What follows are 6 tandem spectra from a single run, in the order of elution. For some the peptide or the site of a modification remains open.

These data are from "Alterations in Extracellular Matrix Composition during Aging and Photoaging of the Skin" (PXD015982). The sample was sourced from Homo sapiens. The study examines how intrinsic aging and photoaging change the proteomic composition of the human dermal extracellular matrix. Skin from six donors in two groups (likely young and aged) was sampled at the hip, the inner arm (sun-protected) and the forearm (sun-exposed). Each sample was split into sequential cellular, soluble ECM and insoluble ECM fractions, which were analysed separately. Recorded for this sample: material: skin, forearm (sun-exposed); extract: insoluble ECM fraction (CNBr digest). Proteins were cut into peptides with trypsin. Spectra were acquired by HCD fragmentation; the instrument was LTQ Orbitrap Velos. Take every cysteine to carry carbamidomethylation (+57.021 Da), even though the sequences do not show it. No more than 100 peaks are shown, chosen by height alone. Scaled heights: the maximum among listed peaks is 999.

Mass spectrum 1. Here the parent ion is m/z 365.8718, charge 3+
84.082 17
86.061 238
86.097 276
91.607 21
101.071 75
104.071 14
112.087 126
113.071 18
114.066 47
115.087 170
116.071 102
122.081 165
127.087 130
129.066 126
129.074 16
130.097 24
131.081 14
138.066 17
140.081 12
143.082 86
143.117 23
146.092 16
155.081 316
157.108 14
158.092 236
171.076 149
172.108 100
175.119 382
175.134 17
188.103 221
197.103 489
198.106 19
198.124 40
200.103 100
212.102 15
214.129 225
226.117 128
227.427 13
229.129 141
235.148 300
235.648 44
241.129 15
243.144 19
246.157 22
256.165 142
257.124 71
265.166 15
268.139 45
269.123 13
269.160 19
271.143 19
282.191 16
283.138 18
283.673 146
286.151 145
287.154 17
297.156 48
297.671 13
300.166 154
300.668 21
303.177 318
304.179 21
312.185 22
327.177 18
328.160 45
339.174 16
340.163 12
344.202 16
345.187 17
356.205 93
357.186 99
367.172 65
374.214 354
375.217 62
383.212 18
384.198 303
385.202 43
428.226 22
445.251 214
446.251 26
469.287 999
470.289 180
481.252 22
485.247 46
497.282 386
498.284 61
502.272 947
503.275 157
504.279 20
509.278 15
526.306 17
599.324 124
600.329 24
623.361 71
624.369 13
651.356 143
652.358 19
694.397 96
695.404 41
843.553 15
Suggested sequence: GRP[Oxidation]GLPGAAGAR (confidence 0.90)
Interpreted peaks:
- 86.097: L/I immonium
- 101.071: internal GA-28
- 112.087: R-17 immonium
- 115.087: internal AA-28
- 127.087: internal PG-28
- 129.066: internal GA
- 143.082: internal AA
- 155.081: internal PG
- 157.108: y1-18
- 158.092: y1-17
- 171.076: internal P[Oxidation]G
- 175.119: y1
- 197.103: b2-17
- 198.106: b2-17 M+1
- 200.103: internal GAA
- 214.129: b2
- 226.117: internal PGA
- 229.129: y2-17
- 246.157: y2
- 257.124: internal GAAG
- 286.151: y3-17
- 287.154: y3-17 M+1
- 297.156: internal PGAA
- 297.671: b6^2
- 300.166: y7^2
- 300.668: y7^2 M+1
- 303.177: y3
- 304.179: y3 M+1
- 327.177: b3
- 356.205: y4-18
- 357.186: y4-17
- 374.214: y4
- 375.217: y4 M+1
- 384.198: b4
- 385.202: b4 M+1
- 428.226: y5-17
- 445.251: y5
- 446.251: y5 M+1
- 469.287: a5
- 470.289: a5 M+1
- 485.247: y6-17
- 497.282: b5
- 498.284: b5 M+1
- 502.272: y6
- 503.275: y6 M+1
- 504.279: y6 M+2
- 599.324: y7
- 600.329: y7 M+1
- 623.361: a7
- 624.369: a7 M+1
- 651.356: b7
- 652.358: b7 M+1

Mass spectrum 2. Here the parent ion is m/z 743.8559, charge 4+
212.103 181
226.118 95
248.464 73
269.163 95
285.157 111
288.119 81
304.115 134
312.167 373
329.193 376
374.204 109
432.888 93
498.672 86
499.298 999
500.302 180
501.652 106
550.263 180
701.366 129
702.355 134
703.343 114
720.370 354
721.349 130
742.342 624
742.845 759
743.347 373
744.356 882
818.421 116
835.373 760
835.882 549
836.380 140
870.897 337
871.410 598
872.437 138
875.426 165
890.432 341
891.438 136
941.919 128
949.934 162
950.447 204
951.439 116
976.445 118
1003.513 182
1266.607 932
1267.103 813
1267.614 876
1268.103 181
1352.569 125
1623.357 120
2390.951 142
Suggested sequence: GPP[Oxidation]GPQGLP[Oxidation]GLAGTAGEP[Oxidation]GRDGNP[Oxidation]GSDGLPGR (confidence 0.35)
Interpreted peaks:
- 226.118: internal PQ
- 312.167: y3-17
- 329.193: y3
- 499.298: y5
- 500.302: y5 M+1
- 550.263: b6
- 701.366: y7
- 702.355: b8-18
- 703.343: b8-17
- 720.370: b8
- 835.373: y17^2
- 870.897: y18^2
- 871.410: y9
- 872.437: b10-18
- 890.432: b10
- 891.438: b10 M+1
- 949.934: y20^2
- 976.445: y21-18^2
- 1003.513: b11

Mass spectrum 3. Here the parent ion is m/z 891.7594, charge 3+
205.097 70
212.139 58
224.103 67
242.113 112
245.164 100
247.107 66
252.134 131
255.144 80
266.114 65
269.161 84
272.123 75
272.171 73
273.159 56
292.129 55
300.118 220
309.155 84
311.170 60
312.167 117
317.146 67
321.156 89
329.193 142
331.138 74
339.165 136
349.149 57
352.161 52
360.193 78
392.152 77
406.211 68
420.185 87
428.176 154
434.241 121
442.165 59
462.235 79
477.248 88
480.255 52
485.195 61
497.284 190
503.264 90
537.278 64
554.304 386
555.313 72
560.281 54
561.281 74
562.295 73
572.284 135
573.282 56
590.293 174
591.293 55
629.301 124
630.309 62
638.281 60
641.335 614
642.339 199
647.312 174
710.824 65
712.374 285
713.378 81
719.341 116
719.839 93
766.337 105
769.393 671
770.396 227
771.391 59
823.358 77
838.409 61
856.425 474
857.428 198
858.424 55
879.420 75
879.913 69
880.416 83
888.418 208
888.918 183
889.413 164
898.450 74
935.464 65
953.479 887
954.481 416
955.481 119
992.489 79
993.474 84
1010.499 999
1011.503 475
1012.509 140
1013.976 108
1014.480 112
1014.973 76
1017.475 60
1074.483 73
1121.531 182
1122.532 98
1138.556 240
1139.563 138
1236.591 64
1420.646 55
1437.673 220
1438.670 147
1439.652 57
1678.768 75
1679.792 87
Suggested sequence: GFSGLQGPPGPPGSP[Oxidation]GEQGPSGASGPAGPR (confidence 0.70)
Interpreted peaks:
- 205.097: b2
- 224.103: internal PGS-18
- 242.113: internal PGS
- 252.134: internal GPP
- 255.144: y2-17
- 272.171: y2
- 292.129: b3
- 300.118: internal P[Oxidation]GE
- 309.155: internal GPPG
- 312.167: y3-17
- 321.156: a4
- 329.193: y3
- 331.138: b4-18
- 339.165: internal PPGS
- 349.149: b4
- 428.176: internal P[Oxidation]GEQ
- 434.241: a5
- 462.235: b5
- 477.248: y11^2
- 480.255: y5-17
- 485.195: internal P[Oxidation]GEQG
- 497.284: y5
- 503.264: internal PPGPPG
- 537.278: y6-17
- 554.304: y6
- 562.295: a6
- 572.284: b6-18
- 590.293: b6
- 591.293: b6 M+1
- 629.301: b7-18
- 630.309: b7-18 M+1
- 641.335: y7
- 642.339: y7 M+1
- 647.312: b7
- 710.824: y16-17^2
- 712.374: y8
- 713.378: y8 M+1
- 719.341: y16^2
- 719.839: y16^2 M+1
- 769.393: y9
- 770.396: y9 M+1
- 838.409: y10-18
- 856.425: y10
- 857.428: y10 M+1
- 858.424: y10 M+2
- 879.420: y20-18^2
- 888.418: y20^2
- 888.918: y20^2 M+1
- 889.413: y20^2 M+2
- 898.450: b10
- 935.464: y11-18
- 953.479: y11
- 954.481: y11 M+1
- 955.481: y11 M+2
- 992.489: y12-18
- 993.474: y12-17
- 1010.499: y12
- 1011.503: y12 M+1
- 1012.509: y12 M+2
- 1013.976: y23^2
- 1014.480: y23^2 M+1
- 1014.973: y23^2 M+2
- 1121.531: y13-17
- 1122.532: y13-17 M+1
- 1138.556: y13
- 1139.563: y13 M+1
- 1236.591: b14
- 1420.646: y16-17
- 1437.673: y16
- 1438.670: y16 M+1
- 1678.768: y19

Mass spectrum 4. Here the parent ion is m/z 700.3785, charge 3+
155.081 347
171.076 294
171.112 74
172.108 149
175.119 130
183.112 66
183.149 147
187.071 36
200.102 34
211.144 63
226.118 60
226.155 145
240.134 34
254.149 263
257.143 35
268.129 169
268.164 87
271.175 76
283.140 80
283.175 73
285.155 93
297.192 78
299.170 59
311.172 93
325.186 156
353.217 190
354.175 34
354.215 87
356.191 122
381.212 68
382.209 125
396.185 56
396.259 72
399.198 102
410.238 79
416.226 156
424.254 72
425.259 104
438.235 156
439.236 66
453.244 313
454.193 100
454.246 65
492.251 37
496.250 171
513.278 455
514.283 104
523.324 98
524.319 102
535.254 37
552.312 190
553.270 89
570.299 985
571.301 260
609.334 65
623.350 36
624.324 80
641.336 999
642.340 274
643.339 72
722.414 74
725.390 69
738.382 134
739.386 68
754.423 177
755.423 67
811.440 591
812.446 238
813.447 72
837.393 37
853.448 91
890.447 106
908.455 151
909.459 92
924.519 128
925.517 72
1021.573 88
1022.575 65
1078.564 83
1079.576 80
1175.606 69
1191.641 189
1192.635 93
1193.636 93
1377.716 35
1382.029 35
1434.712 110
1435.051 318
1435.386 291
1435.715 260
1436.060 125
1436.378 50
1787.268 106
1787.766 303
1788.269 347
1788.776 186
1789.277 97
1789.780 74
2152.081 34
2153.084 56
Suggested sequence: GLPGVAGAVGEP[Oxidation]GPLGIAGPP[Oxidation]GAR (confidence 0.75)
Interpreted peaks:
- 155.081: internal PG
- 171.076: internal P[Oxidation]G
- 171.112: b2
- 175.119: y1
- 183.149: internal LP-28
- 187.071: internal GE
- 200.102: y4-17^2
- 211.144: internal LP
- 226.118: internal AGP
- 254.149: internal PGV
- 257.143: y5^2
- 268.129: internal P[Oxidation]GP
- 268.164: b3
- 285.155: internal GVAG
- 297.192: a4
- 299.170: internal VAGA
- 325.186: b4
- 381.212: internal P[Oxidation]GPL
- 382.209: internal PGVAG
- 396.259: a5
- 399.198: y4-17
- 416.226: y4
- 424.254: b5
- 438.235: internal P[Oxidation]GPLG
- 439.236: internal P[Oxidation]GPLG M+1
- 453.244: internal PGVAGA
- 454.246: internal PGVAGA M+1
- 496.250: y5-17
- 513.278: y5
- 514.283: y5 M+1
- 524.319: a7
- 552.312: b7
- 553.270: y6-17
- 570.299: y6
- 571.301: y6 M+1
- 623.350: b8
- 641.336: y7
- 642.340: y7 M+1
- 643.339: y7 M+2
- 722.414: b9
- 754.423: y8
- 755.423: y8 M+1
- 811.440: y9
- 812.446: y9 M+1
- 813.447: y9 M+2
- 924.519: y10
- 925.517: y10 M+1
- 1021.573: y11
- 1022.575: y11 M+1
- 1078.564: b13
- 1079.576: b13 M+1
- 1175.606: b14
- 1191.641: y13
- 1192.635: y13 M+1
- 1193.636: y13 M+2
- 1377.716: y15

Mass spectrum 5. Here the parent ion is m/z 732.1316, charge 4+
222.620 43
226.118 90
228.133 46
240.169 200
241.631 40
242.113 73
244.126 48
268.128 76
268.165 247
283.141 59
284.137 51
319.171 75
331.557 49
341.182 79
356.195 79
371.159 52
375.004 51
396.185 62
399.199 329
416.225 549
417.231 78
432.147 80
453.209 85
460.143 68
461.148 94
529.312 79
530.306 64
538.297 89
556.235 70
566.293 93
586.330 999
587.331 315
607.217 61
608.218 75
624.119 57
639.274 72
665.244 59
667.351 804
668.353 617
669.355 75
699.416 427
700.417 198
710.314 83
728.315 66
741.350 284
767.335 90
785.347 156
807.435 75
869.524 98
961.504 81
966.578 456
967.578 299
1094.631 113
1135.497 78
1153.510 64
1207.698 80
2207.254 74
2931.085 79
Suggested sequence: GPSGEAGTAGPP[Oxidation]GTP[Oxidation]GPQGLLGAPGILGLPGSR (confidence 0.35)
Interpreted peaks:
- 226.118: internal PQ
- 242.113: b3
- 268.128: internal GPP[Oxidation]
- 268.165: internal PGI
- 283.141: internal GPQ
- 319.171: y3
- 371.159: internal PSGE
- 396.185: internal P[Oxidation]GPQ
- 399.199: y4-17
- 416.225: y4
- 417.231: y4 M+1
- 453.209: internal P[Oxidation]GPQG
- 529.312: y5
- 556.235: b7
- 566.293: internal P[Oxidation]GPQGL
- 586.330: y6
- 587.331: y6 M+1
- 639.274: b8-18
- 699.416: y7
- 700.417: y7 M+1
- 710.314: b9-18
- 728.315: b9
- 767.335: b10-18
- 785.347: b10
- 869.524: y9
- 966.578: y10
- 967.578: y10 M+1
- 1094.631: y12
- 1135.497: b14-18
- 1153.510: b14
- 1207.698: y13

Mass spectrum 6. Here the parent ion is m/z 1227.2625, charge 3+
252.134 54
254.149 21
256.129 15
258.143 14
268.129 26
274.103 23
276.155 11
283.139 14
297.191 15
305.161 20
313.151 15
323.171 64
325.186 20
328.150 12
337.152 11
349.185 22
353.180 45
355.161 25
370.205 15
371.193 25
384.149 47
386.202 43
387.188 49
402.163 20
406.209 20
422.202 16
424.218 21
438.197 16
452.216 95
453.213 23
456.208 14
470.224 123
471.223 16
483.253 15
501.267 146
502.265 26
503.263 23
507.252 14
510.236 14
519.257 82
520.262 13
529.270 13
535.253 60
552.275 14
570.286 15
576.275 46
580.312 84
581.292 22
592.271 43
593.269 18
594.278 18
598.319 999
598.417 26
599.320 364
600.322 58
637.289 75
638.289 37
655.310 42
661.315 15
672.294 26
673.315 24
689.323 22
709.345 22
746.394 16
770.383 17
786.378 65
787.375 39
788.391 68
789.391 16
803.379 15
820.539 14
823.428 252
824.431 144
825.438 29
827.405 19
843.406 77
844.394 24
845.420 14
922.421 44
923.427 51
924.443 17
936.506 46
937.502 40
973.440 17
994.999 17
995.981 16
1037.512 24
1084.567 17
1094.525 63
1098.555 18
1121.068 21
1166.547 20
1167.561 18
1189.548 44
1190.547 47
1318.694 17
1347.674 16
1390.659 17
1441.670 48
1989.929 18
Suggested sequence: TGDAGPVGPP[Oxidation]GPP[Oxidation]GPPGPPGPPSAGFDFSFLPQPPQEK (confidence 0.30)
Interpreted peaks:
- 252.134: internal GPP
- 254.149: internal GPV
- 256.129: internal PSA
- 258.143: y2-18
- 268.129: internal GPP[Oxidation]
- 274.103: b3
- 276.155: y2
- 313.151: internal PSAG
- 323.171: internal PQP
- 325.186: internal AGPV
- 337.152: internal PQE-18
- 349.185: internal PPGP
- 353.180: internal PPSA
- 355.161: internal PQE
- 384.149: b5-18
- 386.202: y3-18
- 387.188: y3-17
- 402.163: b5
- 406.209: internal PGPPG
- 422.202: internal P[Oxidation]GPPG
- 438.197: internal P[Oxidation]GPP[Oxidation]G
- 452.216: internal PPQE
- 483.253: y4-18
- 501.267: y4
- 503.263: internal PPGPPG
- 519.257: internal PP[Oxidation]GPPG
- 520.262: internal PP[Oxidation]GPPG M+1
- 535.253: internal PP[Oxidation]GPP[Oxidation]G
- 580.312: y5-18
- 581.292: y5-17
- 598.319: y5
- 599.320: y5 M+1
- 600.322: y5 M+2
- 637.289: b8-18
- 638.289: b8-18 M+1
- 655.310: b8
- 709.345: y6-17
- 823.428: y7
- 824.431: y7 M+1
- 825.438: y7 M+2
- 845.420: y15-18^2
- 922.421: b11
- 923.427: b11 M+1
- 936.506: y8
- 937.502: y8 M+1
- 994.999: y18^2
- 1189.548: b14
- 1190.547: b14 M+1